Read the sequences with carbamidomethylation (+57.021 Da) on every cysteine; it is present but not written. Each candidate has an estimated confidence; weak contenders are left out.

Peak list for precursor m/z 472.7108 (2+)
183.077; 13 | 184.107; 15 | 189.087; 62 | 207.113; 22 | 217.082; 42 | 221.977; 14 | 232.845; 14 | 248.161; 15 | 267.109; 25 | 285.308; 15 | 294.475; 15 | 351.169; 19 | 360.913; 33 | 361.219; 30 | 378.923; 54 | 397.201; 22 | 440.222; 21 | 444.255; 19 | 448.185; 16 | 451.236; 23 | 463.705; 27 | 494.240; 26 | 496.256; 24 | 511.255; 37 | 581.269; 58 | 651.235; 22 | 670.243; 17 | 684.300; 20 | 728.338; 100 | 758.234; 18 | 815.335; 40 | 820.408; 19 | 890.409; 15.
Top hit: SEFSSTMR (0.90)
Modified residues: none | Elemental formula: C38H61N11O15S | Monoisotopic mass: 943.4069 Da | Cleavages seen: 3 of 7 | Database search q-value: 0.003 | Neutral mass: 943.407 Da | Stretches of unproven order: S1-E2, S5-R8
Identified fragments: 494.240 [y4]; 581.269 [y5]; 728.338 [y6]; 217.082 [b2]; 189.087 [a2]; 463.705 [parent-H2O²⁺]

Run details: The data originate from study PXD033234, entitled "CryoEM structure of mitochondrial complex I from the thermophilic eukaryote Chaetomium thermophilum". Organism: Thermochaetoides thermophila. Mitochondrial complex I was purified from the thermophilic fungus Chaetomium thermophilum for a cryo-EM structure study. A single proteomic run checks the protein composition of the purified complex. Sample details: material: purified mitochondrial complex I. The digest was prepared with trypsin. Mass spectrometer: Orbitrap Fusion Lumos. Fragmentation method: HCD.